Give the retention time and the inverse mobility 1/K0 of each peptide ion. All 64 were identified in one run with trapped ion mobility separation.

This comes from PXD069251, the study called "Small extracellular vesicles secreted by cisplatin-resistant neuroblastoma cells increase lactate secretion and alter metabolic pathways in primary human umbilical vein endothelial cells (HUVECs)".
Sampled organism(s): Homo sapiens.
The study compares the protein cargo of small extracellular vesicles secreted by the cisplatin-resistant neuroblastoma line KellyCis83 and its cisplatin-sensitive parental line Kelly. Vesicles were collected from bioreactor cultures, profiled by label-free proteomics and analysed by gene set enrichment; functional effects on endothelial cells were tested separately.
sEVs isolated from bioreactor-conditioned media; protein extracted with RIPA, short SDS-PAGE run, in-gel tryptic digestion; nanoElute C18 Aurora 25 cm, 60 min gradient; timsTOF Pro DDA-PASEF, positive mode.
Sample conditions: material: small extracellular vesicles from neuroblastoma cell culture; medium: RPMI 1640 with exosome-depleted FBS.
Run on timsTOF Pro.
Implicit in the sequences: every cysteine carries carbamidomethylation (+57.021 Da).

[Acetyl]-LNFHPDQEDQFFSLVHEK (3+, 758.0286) RT 44.2 min; 1/K0 = 1.001
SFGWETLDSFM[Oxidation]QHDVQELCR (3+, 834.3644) RT 43.6 min; 1/K0 = 0.930
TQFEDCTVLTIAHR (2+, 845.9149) RT 29.7 min; 1/K0 = 1.118
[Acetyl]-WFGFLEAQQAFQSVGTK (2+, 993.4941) RT 54.4 min; 1/K0 = 1.161
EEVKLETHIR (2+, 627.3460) RT 13.9 min; 1/K0 = 0.948
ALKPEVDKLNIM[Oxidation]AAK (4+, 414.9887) RT 21.5 min; 1/K0 = 0.782
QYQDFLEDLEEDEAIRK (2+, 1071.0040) RT 42.7 min; 1/K0 = 1.238
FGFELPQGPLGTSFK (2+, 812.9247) RT 49.0 min; 1/K0 = 1.048
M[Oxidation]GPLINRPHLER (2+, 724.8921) RT 15.4 min; 1/K0 = 0.997
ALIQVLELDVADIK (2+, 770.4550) RT 55.3 min; 1/K0 = 1.076
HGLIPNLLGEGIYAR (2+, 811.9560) RT 42.3 min; 1/K0 = 1.088
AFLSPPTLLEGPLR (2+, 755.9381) RT 49.2 min; 1/K0 = 1.007
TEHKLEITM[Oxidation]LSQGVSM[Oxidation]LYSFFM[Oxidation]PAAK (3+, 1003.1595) RT 51.7 min; 1/K0 = 1.037
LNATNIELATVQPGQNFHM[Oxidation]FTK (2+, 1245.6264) RT 36.2 min; 1/K0 = 1.338
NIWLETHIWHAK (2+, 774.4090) RT 31.1 min; 1/K0 = 1.062
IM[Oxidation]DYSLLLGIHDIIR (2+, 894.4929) RT 49.0 min; 1/K0 = 1.205
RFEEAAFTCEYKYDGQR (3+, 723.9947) RT 23.2 min; 1/K0 = 0.980
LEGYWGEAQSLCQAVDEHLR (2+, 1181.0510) RT 45.7 min; 1/K0 = 1.272
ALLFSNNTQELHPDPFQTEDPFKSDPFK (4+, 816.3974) RT 46.3 min; 1/K0 = 1.036
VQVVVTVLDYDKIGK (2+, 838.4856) RT 38.4 min; 1/K0 = 1.135
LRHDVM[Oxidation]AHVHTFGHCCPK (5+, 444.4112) RT 9.9 min; 1/K0 = 0.793
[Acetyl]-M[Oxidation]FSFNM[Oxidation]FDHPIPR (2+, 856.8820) RT 42.3 min; 1/K0 = 1.112
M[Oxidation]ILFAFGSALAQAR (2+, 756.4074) RT 47.6 min; 1/K0 = 1.035
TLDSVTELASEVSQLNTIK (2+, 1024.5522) RT 51.5 min; 1/K0 = 1.193
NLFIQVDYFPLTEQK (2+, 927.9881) RT 52.0 min; 1/K0 = 1.153
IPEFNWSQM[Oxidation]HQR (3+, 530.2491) RT 25.2 min; 1/K0 = 0.779
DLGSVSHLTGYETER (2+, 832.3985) RT 26.8 min; 1/K0 = 1.060
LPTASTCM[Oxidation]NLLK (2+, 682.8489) RT 25.4 min; 1/K0 = 0.979
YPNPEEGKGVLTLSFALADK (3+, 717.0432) RT 42.9 min; 1/K0 = 0.886
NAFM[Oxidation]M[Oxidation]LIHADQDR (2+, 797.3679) RT 27.2 min; 1/K0 = 1.049
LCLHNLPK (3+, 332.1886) RT 17.1 min; 1/K0 = 0.716
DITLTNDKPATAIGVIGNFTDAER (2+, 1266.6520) RT 44.4 min; 1/K0 = 1.378
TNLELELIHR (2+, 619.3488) RT 30.1 min; 1/K0 = 0.921
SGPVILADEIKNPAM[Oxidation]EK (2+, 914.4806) RT 28.9 min; 1/K0 = 1.170
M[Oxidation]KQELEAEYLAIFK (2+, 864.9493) RT 40.6 min; 1/K0 = 1.138
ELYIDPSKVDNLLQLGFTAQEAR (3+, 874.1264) RT 54.7 min; 1/K0 = 1.113
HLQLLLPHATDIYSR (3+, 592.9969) RT 33.4 min; 1/K0 = 0.879
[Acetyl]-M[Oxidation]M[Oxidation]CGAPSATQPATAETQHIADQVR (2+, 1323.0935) RT 28.4 min; 1/K0 = 1.260
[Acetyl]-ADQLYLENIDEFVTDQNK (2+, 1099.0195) RT 56.8 min; 1/K0 = 1.246
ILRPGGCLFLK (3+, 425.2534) RT 29.2 min; 1/K0 = 0.816
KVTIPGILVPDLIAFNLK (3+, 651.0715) RT 57.3 min; 1/K0 = 0.970
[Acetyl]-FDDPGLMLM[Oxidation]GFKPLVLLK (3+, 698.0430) RT 51.3 min; 1/K0 = 0.990
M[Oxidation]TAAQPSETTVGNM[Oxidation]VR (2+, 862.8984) RT 15.2 min; 1/K0 = 1.058
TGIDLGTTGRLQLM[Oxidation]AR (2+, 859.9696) RT 30.0 min; 1/K0 = 1.113
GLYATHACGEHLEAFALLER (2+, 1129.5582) RT 36.4 min; 1/K0 = 1.260
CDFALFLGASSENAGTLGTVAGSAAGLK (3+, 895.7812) RT 51.8 min; 1/K0 = 1.123
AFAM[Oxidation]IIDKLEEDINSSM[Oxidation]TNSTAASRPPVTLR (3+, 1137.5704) RT 47.1 min; 1/K0 = 1.191
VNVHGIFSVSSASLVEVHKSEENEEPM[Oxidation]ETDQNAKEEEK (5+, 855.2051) RT 29.9 min; 1/K0 = 1.065
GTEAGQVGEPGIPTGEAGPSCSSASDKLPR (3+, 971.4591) RT 25.7 min; 1/K0 = 0.970
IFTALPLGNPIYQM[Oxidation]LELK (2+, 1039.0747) RT 54.4 min; 1/K0 = 1.199
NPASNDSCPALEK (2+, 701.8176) RT 13.2 min; 1/K0 = 0.954
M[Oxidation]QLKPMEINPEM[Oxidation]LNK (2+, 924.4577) RT 27.3 min; 1/K0 = 1.109
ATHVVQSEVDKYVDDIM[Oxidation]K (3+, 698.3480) RT 27.9 min; 1/K0 = 0.888
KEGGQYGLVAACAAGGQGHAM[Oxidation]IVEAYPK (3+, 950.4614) RT 26.7 min; 1/K0 = 1.007
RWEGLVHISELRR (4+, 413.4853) RT 24.6 min; 1/K0 = 0.726
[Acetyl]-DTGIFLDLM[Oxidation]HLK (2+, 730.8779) RT 47.2 min; 1/K0 = 1.041
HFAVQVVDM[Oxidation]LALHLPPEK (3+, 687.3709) RT 41.4 min; 1/K0 = 0.969
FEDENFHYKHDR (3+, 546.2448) RT 10.9 min; 1/K0 = 0.810
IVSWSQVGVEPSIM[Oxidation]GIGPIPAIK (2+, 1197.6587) RT 51.3 min; 1/K0 = 1.257
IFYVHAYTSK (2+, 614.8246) RT 20.7 min; 1/K0 = 0.940
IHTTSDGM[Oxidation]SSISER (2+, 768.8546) RT 9.9 min; 1/K0 = 1.003
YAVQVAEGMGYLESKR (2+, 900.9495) RT 27.9 min; 1/K0 = 1.197
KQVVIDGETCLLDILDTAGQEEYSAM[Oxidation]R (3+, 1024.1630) RT 51.6 min; 1/K0 = 1.029
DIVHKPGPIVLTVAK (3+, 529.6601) RT 26.9 min; 1/K0 = 0.862